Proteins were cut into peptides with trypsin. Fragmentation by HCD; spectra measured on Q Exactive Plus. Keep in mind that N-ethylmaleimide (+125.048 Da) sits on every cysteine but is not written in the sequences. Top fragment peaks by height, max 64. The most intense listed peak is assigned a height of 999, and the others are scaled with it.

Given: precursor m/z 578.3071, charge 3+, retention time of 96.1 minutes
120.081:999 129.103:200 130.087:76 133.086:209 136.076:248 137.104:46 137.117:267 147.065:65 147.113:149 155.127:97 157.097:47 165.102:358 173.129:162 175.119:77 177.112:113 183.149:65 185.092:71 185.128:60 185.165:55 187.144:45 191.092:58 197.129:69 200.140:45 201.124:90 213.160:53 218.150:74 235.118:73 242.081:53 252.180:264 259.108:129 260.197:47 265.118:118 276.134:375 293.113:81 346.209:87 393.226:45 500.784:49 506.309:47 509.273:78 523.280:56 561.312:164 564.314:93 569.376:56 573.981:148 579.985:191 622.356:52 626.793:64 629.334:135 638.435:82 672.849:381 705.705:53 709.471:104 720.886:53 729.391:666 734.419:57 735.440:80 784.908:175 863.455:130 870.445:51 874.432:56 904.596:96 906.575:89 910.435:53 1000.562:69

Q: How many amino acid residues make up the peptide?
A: It contains 16 residues.

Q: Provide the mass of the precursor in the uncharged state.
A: Neutral mass: 1731.899 Da; formula: (m/z − 1.00728) × 3.

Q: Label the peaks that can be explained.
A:
147.113: y1
218.150: y2
346.209: y4
509.273: y5
622.356: y6
735.440: y7
1000.562: y9
500.784: y9++
629.334: y12++
672.849: y13++
729.391: y14++
276.134: b2
129.103: y1-H2O
130.087: y1-NH3
200.140: y2-H2O
201.124: y2-NH3
259.108: b2-NH3
120.081: imm F
136.076: imm Y

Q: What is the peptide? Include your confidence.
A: FQLSGAEHQLLYGAAK (confidence 99%)

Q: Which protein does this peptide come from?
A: Conserved oligomeric Golgi complex subunit 6 (Cog6, Q9V564), residues 139 to 154.

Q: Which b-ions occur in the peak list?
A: b2.

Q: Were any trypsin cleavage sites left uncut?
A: The peptide contains none.